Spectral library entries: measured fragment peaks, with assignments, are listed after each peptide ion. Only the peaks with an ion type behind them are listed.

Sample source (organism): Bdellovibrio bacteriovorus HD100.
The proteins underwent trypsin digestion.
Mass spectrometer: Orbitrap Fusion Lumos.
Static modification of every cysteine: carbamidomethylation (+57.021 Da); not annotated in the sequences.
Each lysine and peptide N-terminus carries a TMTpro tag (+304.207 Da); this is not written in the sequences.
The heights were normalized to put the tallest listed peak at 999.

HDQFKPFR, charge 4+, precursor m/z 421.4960
175.119 606 y1
221.640 587 b1^2
279.153 358 b2^2
305.214 652 tag ion
343.183 321 b3^2
419.239 707 y3
442.273 317 b1
499.809 314 y5^2
555.322 157 y6-17^2
557.302 323 b2
563.835 106 y6^2
564.342 135 y6^2 iso1
681.394 999 b6^2
ID confidence: high

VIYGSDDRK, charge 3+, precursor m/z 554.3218
304.214 414 y2^2
361.727 999 y3^2
376.287 216 a1
404.282 505 b1
451.320 413 y1
517.367 396 b2
572.796 103 y7^2
605.822 79 b8^2
607.415 67 y2
629.336 162 y8^2
680.427 142 b3
939.507 256 b6
981.529 105 y6
1054.523 107 b7
1127.554 74 y7-17
1144.585 179 y7
1257.670 168 y8
ID confidence: high